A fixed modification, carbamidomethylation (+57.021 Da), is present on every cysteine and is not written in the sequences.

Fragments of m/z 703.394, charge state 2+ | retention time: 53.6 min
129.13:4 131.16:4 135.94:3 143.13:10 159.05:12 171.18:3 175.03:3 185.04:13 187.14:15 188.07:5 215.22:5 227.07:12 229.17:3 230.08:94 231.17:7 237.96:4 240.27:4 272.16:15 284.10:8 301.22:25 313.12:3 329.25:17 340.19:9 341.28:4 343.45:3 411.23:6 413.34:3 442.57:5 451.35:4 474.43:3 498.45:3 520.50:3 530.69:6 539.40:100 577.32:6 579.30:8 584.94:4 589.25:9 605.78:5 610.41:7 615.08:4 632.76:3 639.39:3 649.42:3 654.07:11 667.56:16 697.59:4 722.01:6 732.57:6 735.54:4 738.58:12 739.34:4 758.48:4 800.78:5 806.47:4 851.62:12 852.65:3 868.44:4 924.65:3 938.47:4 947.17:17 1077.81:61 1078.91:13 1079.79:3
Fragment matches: 539.40: y5+ | 230.08: b3+ | 1077.81: y10+ | 301.22: a4+ | 329.25: b4+ | 667.56: y6+ | 272.16: y2+ | 1078.91: y10+ 13C | 159.05: b2+ | 851.62: y8+ | 738.58: y7+ | 589.25: y11++ | 131.16: a2+ | 852.65: y8+ 13C | 343.45: y3+ | 175.03: y1+ | 649.42: y6-H2O+
Sequence: SAAVPELAQPVAPR
Match probability: 99%
Modifications: none
Calculated monoisotopic mass: 1404.7725 Da
Bond coverage: 10 of 13
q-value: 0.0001
Neutral mass: 1404.773 Da
Stretches of unproven order: S1-A2, P5-E6, P10-V11

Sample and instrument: Sample source (organism): Methylorubrum extorquens PA1. Conditions of this sample: strain: PA1; material: bacterial cells. The protein sample was treated with trypsin for digestion. Data were collected with HCD fragmentation on Orbitrap Fusion. Expect fragment mass errors of up to 0.5 m/z.